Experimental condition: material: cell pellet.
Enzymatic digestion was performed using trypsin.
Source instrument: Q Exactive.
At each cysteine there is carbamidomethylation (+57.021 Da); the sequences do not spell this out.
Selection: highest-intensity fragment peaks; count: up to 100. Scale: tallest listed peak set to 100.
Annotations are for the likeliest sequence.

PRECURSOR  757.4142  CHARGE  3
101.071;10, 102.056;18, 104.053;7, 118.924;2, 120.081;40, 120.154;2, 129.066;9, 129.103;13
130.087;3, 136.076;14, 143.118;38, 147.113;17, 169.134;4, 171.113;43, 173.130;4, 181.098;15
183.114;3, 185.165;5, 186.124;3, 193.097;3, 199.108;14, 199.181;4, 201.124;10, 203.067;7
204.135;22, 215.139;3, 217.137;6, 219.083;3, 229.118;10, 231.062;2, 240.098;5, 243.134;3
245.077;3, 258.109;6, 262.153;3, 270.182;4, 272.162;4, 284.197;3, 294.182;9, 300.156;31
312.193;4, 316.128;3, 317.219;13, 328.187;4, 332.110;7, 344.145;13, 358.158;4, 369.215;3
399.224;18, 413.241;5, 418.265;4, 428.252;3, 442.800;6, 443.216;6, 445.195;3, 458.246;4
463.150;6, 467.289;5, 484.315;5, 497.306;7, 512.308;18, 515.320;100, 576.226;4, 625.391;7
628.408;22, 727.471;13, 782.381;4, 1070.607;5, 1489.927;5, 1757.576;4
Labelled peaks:
515.32,y5
171.11,b2
143.12,a2
300.16,b3
628.41,y6
204.14,y2
399.22,b4
102.06,imm(E)
512.31,b5
147.11,y1
181.10,internal PT-H2O
199.11,internal PT
344.15,internal IDD
727.47,y7
129.10,y1-H2O
317.22,y3
229.12,internal EV
201.12,y4-NH3 2+
294.18,internal IPT-H2O
625.39,b6
203.07,internal SD
497.31,y5-H2O
104.05,imm(M)
332.11,internal SDE
443.22,internal DDIV
463.15,internal MSDE
484.32,a5
1070.61,y10
328.19,internal DIV
312.19,internal IPT
272.16,a3
418.27,y4
445.20,internal SDEI
130.09,y1-NH3
369.22,internal PTIG
186.12,y2-H2O
245.08,internal DE
215.14,internal TI
243.13,internal LE
231.06,internal DD
Best candidate: GLEVLIMSDEIDDIVIPTIGK, probability 0.99
Mods: none; Chemical formula: C101H172N22O34S; Theoretical neutral mass: 2269.2127 Da; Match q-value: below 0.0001